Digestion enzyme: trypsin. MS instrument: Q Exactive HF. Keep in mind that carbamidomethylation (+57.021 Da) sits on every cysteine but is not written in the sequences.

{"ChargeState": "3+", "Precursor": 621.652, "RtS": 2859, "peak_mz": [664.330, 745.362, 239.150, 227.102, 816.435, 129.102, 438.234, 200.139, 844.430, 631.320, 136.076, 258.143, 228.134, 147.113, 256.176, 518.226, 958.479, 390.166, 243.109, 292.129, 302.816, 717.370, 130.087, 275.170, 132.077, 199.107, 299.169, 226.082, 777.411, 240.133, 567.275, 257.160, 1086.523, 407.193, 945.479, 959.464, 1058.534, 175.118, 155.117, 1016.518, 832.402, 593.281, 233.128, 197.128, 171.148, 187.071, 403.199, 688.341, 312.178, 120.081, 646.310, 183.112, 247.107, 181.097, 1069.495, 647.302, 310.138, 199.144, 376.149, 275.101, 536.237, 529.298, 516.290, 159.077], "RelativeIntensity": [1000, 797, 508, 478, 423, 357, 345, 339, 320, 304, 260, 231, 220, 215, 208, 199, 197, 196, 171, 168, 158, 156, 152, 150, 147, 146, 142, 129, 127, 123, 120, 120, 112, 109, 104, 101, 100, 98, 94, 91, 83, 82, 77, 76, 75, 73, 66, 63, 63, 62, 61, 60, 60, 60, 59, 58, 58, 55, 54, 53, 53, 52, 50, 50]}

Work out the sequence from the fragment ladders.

Given a precursor m/z of 621.652 and a charge of 3+, the neutral mass equals 1861.934 Da.

y fragments, read from the C-terminus, starting with one water and one proton (19.018):
y1 147.113: +128.095 = K
y2 275.170: +128.057 = Q
y3 438.234: +163.064 = Y
y4 567.275: +129.041 = E
y5 664.330: +97.055 = P
y6 777.411: +113.081 = L/I
Subtracting the last y ion from MH+: 1085.53 = a gap, left open

b ladder, starting at 1.007 for a proton, read from the N-terminus:
b2 256.176: +255.169 = possibly R + V (order not shown)
b4 516.290: +260.114 = possibly L/I + M(+15.99), or P + Y (order not shown)
b5 631.320: +115.030 = D
b6 688.341: +57.021 = G
b7 745.362: +57.021 = G
b8 844.430: +99.068 = V
b9 958.479: +114.049 = N
b10 1086.523: +128.044 = Q

These steps get as far as [255.169][260.114]DGGVNQLPEYQK, leaving the gaps open. Leu and Ile weigh the same, so both are written L.

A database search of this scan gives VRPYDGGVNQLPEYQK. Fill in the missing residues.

- VR: calculated 255.170, observed 255.169
- PY: calculated 260.116, observed 260.114
The peptide's calculated mass is 1861.932 Da.

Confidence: 99%
Annotation: 147.113 y1, 275.170 y2, 438.234 y3, 567.275 y4, 664.330 y5, 777.411 y6, 256.176 b2, 516.290 b4, 631.320 b5, 688.341 b6, 745.362 b7, 844.430 b8, 958.479 b9, 1086.523 b10, 129.102 y1-H2O, 130.087 y1-NH3, 257.160 y2-H2O, 258.143 y2-NH3, 647.302 y5-NH3, 239.150 b2-NH3, 120.081 b2-NH3(2+), 1069.495 b10-NH3, 717.370 a7, 816.435 a8, 1058.534 a10, 199.107 internal-PE-CO, 227.102 internal-PE, 243.109 internal-NQ, 292.129 internal-YQ, 376.149 internal-PYD, 390.166 internal-PEY, 518.226 internal-PEYQ, 136.076 Y immonium